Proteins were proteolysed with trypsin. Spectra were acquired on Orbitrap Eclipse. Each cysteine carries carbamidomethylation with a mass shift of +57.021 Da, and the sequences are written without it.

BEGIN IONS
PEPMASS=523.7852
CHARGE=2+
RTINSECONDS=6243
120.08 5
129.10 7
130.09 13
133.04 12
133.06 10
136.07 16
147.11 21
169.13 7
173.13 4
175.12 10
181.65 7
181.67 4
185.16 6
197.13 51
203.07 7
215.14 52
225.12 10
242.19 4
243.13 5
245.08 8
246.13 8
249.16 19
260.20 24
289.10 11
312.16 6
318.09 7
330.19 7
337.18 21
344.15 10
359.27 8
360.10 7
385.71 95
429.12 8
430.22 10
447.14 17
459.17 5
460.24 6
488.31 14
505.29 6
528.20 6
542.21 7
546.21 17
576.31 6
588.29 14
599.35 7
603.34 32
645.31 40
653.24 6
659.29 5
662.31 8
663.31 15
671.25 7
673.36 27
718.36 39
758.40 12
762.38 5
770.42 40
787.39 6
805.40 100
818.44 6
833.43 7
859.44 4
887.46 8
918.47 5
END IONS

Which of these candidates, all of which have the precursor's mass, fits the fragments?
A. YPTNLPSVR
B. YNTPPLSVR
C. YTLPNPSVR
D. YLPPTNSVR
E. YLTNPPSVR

(D)

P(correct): 0.98
Fragment ions:
385.71  y7²⁺
770.42  y7
673.36  y6
337.18  y6²⁺
249.16  a2
136.07  imm. Y
175.12  y1
576.31  y5
Further peaks fit a co-eluting peptide: ELSDDEVIK, charge 2, m/z 524.26; its peaks: y1 147.11, b2 243.13, y2 260.20, y3 359.27, y4 488.31, y5 603.34, y6 718.36, y7 805.40, y8 918.47